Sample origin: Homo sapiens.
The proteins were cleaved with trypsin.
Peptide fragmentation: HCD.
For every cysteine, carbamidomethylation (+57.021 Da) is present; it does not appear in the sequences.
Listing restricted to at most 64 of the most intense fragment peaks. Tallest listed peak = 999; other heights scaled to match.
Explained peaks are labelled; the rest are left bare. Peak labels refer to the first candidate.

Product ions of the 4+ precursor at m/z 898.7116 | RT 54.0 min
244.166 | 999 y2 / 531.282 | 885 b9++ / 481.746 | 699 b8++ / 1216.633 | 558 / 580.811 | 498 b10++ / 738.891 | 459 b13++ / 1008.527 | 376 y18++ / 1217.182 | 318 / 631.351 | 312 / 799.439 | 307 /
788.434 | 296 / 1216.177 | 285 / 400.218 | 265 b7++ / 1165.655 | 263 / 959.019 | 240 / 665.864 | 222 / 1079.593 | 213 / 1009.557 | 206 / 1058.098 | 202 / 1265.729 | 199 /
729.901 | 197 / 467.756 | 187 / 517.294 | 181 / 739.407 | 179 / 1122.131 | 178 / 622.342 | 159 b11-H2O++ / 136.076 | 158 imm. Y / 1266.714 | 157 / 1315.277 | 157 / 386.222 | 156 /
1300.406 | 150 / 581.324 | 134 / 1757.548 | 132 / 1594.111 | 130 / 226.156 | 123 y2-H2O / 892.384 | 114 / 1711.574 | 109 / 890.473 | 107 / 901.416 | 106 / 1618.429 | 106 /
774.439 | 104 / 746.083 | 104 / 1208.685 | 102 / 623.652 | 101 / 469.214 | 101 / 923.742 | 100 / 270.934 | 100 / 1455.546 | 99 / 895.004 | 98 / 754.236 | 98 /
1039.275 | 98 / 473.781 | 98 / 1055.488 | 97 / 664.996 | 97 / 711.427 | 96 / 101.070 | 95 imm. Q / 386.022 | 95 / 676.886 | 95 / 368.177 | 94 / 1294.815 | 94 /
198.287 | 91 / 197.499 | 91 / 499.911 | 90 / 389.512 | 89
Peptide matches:
1. VTSRFAHYVVTSQVVNTANEAREVAFDLEIPK with an M+1 precursor - 0.35
2. VTSRFAHYVVTSQVVN[+0.9840]TANEAREVAFDLEIPK - 0.10
3. VTSRFAHYVVTSQVVNTAN[+0.9840]EAREVAFDLEIPK - 0.10
4. VTSRFAHYVVTSQ[+0.9840]VVNTANEAREVAFDLEIPK - 0.05
Measured neutral mass: 3590.817 Da (M+1 peak)